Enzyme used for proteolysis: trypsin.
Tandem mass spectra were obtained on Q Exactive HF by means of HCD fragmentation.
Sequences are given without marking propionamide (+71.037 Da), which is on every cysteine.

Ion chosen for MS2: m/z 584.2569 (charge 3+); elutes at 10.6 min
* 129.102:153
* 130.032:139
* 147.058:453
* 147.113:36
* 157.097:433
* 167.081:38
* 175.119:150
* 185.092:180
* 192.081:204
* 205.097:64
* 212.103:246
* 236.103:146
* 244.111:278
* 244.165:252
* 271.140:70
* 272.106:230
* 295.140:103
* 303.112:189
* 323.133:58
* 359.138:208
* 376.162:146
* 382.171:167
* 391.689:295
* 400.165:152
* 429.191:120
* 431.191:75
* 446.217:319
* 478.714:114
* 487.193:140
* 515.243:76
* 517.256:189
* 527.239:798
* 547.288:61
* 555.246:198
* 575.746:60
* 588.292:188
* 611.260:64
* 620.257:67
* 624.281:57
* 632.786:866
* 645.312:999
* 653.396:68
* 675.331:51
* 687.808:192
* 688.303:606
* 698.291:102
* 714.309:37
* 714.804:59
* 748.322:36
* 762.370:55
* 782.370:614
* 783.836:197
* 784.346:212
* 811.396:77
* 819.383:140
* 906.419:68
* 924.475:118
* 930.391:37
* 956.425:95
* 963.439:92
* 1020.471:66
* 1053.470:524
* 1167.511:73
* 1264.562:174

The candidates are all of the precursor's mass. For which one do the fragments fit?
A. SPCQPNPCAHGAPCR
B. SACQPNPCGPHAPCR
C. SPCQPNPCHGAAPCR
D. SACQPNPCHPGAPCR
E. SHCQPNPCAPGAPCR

C, that is, SPCQPNPCHGAAPCR.

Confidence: 99%
Ions assigned: y1 = 175.119; y3 = 446.217; y4 = 517.256; y5 = 588.292; y6 = 645.312; y7 = 782.370; y7++ = 391.689; y8 = 956.425; y8++ = 478.714; y9 = 1053.470; y9++ = 527.239; y10 = 1167.511; y11 = 1264.562; y11++ = 632.786; y13++ = 783.836; y14+++ = 555.246; b2 = 185.092; b3 = 359.138; b4 = 487.193; b6 = 698.291; y3-NH3 = 429.191; y10-NH3++ = 575.746; y12-NH3++ = 688.303; b2-H2O = 167.081; a2 = 157.097; internal-PN = 212.103; internal-PC-CO = 244.111; internal-PC = 272.106; internal-CQ = 303.112; internal-PCQ = 400.165; internal-PCQPN = 611.260; internal-PNPCH = 620.257